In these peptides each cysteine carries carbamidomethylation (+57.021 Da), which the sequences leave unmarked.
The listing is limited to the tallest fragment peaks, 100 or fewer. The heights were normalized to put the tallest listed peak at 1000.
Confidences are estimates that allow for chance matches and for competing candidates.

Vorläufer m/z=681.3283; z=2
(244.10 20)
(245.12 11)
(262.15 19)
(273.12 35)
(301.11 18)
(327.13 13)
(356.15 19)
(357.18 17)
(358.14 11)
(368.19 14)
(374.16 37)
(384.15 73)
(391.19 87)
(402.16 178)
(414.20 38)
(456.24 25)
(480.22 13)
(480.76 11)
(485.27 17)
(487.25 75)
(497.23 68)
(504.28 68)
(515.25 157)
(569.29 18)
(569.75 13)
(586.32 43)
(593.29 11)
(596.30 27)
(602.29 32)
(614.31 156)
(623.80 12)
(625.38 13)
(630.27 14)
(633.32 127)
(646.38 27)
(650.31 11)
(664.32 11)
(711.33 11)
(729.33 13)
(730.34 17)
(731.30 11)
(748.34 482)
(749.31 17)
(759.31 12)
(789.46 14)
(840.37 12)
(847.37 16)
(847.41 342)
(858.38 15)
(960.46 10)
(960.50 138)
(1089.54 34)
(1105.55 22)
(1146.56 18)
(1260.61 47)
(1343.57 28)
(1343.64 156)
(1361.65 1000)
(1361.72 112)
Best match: TGGGELVDELESR
Reliability: firm
Chemical formula: C55H92N16O24
Mass error: -3.7 ppm
Intensity explained: 83%
Backbone bonds with an ion: 11 of 12
From protein: FeS assembly ATPase SufC (Amuc_0487, B2UNV5)
Position in protein: 226-238
Organism: Akkermansia muciniphila
Neutral mass: 1360.642 Da
Marked peaks: 245.12 y2-NH3, 262.15 y2, 273.12 b4, 301.11 int. GGGE, 357.18 int. GGEL, 374.16 y3-NH3, 384.15 b5-H2O, 391.19 y3, 402.16 b5, 480.76 y8^2, 487.25 y4-NH3, 497.23 b6-H2O, 504.28 y4, 515.25 b6, 586.32 a7, 593.29 y11-H2O^2, 596.30 b7-H2O, 602.29 y11^2, 614.31 b7, 633.32 y5, 711.33 b8-H2O, 729.33 b8, 730.34 y6-H2O, 748.34 y6, 840.37 b9-H2O, 847.41 y7, 858.38 b9, 960.50 y8, 1089.54 y9, 1146.56 y10, 1260.61 y12, 1361.65 prec

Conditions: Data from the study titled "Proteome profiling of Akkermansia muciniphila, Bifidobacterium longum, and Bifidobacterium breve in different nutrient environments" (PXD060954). This one is from Akkermansia muciniphila ATCC BAA-835. The digesting enzyme was trypsin. Instrument = timsTOF Pro.